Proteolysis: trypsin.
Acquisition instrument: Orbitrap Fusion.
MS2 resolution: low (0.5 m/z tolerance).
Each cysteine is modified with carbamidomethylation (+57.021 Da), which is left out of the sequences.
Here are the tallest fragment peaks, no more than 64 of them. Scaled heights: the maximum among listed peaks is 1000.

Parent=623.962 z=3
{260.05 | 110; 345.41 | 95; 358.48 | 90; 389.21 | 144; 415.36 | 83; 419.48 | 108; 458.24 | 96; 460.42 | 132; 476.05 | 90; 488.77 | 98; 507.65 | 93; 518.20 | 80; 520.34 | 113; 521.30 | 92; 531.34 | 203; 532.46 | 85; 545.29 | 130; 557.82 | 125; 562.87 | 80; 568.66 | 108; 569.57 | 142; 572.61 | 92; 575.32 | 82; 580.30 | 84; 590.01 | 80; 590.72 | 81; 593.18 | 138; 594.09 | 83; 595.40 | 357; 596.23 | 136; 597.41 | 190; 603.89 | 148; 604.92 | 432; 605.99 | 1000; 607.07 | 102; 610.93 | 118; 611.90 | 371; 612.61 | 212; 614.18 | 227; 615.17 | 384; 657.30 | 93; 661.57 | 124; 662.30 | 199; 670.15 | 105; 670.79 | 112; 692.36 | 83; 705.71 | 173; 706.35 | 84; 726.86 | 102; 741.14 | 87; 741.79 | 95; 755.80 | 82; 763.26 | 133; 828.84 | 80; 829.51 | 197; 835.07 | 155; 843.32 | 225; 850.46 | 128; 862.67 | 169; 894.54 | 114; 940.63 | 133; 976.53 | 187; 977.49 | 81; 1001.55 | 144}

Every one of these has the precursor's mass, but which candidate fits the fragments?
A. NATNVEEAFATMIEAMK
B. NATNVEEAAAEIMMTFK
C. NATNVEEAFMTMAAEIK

Choose C, NATNVEEAFMTMAAEIK. Matched ions (b and y): 5 for A, 4 for B and 11 for C.

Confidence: 99%
Assigned peaks: y2 (260.05); y3 (389.21); y4 (460.42); y5 (531.34); y6 (662.30); y7 (763.26); y8 (894.54); b8 (829.51); b8^2+ (415.36); b9 (976.53); b9^2+ (488.77); b11^2+ (604.92); b16^2+ (862.67); y5 isotope (532.46); b9 isotope (977.49)